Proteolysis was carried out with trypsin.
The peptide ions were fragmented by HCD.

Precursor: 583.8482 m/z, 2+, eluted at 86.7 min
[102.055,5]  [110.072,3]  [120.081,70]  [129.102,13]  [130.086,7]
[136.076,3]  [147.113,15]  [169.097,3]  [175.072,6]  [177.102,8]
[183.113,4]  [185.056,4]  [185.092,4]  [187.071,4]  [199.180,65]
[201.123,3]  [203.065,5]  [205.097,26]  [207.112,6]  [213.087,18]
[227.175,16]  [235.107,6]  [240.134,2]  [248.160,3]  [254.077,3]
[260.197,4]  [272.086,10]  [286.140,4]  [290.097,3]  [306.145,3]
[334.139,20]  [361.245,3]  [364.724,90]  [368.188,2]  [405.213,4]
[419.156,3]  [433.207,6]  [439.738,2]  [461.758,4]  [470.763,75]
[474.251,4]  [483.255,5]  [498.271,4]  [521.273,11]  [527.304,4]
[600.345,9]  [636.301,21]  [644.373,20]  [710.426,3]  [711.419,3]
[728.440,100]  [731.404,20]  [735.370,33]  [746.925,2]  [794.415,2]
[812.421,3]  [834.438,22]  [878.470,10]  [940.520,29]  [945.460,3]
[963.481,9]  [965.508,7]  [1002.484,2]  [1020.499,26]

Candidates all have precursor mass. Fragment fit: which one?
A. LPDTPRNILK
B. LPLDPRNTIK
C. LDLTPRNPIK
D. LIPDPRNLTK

It's D: LIPDPRNLTK.

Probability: 99%
Assignments: 147.113: y1+, 248.160: y2+, 361.245: y3+, 728.440: y6+, 364.724: y6++, 940.520: y8+, 470.763: y8++, 527.304: y9++, 227.175: b2+, 129.102: y1-H2O+, 130.086: y1-NH3+, 710.426: y6-H2O+, 711.419: y6-NH3+, 461.758: y8-H2O++, 199.180: a2+, 185.092: internal PD-CO, 213.087: internal PD